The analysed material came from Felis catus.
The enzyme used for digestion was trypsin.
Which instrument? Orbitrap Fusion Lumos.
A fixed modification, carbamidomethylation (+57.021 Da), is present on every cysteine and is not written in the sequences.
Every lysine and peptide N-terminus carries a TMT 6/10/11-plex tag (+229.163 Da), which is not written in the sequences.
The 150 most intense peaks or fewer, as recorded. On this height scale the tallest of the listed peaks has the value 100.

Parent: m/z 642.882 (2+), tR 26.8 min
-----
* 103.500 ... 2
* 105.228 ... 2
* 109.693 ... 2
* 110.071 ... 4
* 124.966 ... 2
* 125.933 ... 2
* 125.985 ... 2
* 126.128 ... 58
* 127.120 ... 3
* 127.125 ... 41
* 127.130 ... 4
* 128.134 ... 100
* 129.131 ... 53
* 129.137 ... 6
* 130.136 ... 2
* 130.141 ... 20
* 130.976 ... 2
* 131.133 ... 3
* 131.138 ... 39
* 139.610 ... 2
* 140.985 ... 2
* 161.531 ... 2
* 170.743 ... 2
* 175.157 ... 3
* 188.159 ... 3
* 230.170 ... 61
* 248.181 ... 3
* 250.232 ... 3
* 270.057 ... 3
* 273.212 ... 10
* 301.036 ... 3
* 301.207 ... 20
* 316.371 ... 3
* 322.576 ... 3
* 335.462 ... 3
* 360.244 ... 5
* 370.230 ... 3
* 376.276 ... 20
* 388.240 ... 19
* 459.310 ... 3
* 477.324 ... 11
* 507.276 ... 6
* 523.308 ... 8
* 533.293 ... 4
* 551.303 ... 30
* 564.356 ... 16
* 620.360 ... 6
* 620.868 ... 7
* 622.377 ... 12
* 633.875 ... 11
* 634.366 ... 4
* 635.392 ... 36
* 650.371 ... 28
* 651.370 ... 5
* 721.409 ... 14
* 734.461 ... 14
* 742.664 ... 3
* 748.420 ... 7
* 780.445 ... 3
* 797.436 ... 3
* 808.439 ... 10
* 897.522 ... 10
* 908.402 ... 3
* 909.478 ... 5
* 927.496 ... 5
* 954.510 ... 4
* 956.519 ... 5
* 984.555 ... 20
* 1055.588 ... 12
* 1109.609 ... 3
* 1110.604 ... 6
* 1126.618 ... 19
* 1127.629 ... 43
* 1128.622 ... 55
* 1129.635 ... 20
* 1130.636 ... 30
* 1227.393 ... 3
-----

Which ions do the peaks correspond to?
376.276  y1
477.324  y2
564.356  y3
635.392  y4
734.461  y5
897.522  y6
984.555  y7
301.207  b1
388.240  b2
551.303  b3
650.371  b4
721.409  b5
808.439  b6
459.310  y2-H2O
370.230  b2-H2O
533.293  b3-H2O
273.212  a1
360.244  a2
523.308  a3
622.377  a4
780.445  a6
633.875  p-H2O 2+
634.366  p-NH3 2+
230.170  intact tag
126.128  reporter ion
127.120  reporter ion
127.125  reporter ion
127.130  reporter ion
128.134  reporter ion
129.131  reporter ion
129.137  reporter ion
130.136  reporter ion
130.141  reporter ion
131.133  reporter ion
131.138  reporter ion
651.370  b4 iso1

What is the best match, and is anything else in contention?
{"ASYVASTK": 0.99}

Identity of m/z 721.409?
You are looking at b5 at m/z 721.409, which corresponds to the first 5 residues (ASYVA), charge 1+.